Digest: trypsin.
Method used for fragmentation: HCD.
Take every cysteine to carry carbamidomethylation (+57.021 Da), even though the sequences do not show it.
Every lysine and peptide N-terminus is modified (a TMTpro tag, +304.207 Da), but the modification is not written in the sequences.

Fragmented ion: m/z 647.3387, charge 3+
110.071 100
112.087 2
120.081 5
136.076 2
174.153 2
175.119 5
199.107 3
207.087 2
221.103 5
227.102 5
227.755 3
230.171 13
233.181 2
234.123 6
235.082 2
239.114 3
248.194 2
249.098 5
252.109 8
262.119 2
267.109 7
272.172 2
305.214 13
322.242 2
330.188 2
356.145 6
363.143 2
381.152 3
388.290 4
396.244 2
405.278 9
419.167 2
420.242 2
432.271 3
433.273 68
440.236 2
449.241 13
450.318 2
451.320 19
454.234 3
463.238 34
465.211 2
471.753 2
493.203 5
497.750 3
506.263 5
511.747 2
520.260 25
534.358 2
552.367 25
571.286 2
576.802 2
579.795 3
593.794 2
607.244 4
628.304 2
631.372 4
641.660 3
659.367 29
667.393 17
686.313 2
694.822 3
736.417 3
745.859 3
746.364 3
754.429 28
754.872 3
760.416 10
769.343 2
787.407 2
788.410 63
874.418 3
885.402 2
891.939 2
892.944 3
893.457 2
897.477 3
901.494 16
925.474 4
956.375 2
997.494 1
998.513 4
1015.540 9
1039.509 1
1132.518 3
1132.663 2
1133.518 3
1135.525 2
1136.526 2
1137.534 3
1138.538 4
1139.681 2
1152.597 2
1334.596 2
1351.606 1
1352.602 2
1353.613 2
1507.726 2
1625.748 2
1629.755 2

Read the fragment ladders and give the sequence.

Converting the precursor at m/z 647.3387 (3+) to neutral mass gives 1938.994 Da.

y ions, from the C-terminus, starting at water plus a proton (19.018):
y1 451.320: +432.302 = K(+304.21)
y2 552.367: +101.047 = T
y3 667.393: +115.026 = D
y4 754.429: +87.036 = S
y5 901.494: +147.065 = F
y6 1015.540: +114.046 = N
y7 1152.597: +137.057 = H
y? 1507.726: +355.129 = an unresolved gap
Delta (MH+ - last y): 432.28 = Q with the terminal +304.21

b series, read from the N-terminus, beginning at a proton (1.007):
b1 433.273: +432.266 = Q with the terminal +304.21
b3 659.367: +226.094 = perhaps E + P (order unknown)
b4 788.410: +129.043 = E
b5 925.474: +137.064 = H
b6 1039.509: +114.035 = N

That gives Q[226.094]EHNFSDTK; these steps do not settle the rest.

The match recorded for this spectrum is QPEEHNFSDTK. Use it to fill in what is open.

Gap 226.094 -> PE (226.095)
The whole peptide comes to 1938.993 Da, against 1938.994 measured.

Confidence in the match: 99%
Marked peaks: Imm-H (110.071); b1 (433.273); b4 (788.410); b5 2+ (463.238); b3 (659.367); y4 (754.429); y2 (552.367); b6 2+ (520.260); y1 (451.320); y3 (667.393); y5 (901.494); cleaved tag (305.214); a4 (760.416); y6 (1015.540); a1 (405.278); internal HN (252.109); internal EH (267.109); internal PEE (356.145); internal NF-CO (234.123); Imm-F (120.081); internal PE (227.102); internal EH-H2O (249.098); internal PEEH (493.203); internal PEEHN (607.244); a3 (631.372); b5 (925.474); y6-NH3 (998.513); b5-H2O 2+ (454.234); parent-NH3 3+ (641.660); a5 (897.477); internal EHN (381.152); y10-NH3 2+ 13C (746.364); internal PE-CO (199.107); internal EH-CO (239.114); b9 2+ (694.822); y10-NH3 2+ (745.859); y4-H2O (736.417); y7 2+ (576.802); internal NF (262.119); y7 (1152.597); b7 2+ (593.794); b6-NH3 2+ (511.747); internal EHN-H2O (363.143); b9-NH3 2+ (686.313); y10 (1507.726); y2-H2O (534.358); b8-H2O 2+ (628.304); b6 (1039.509)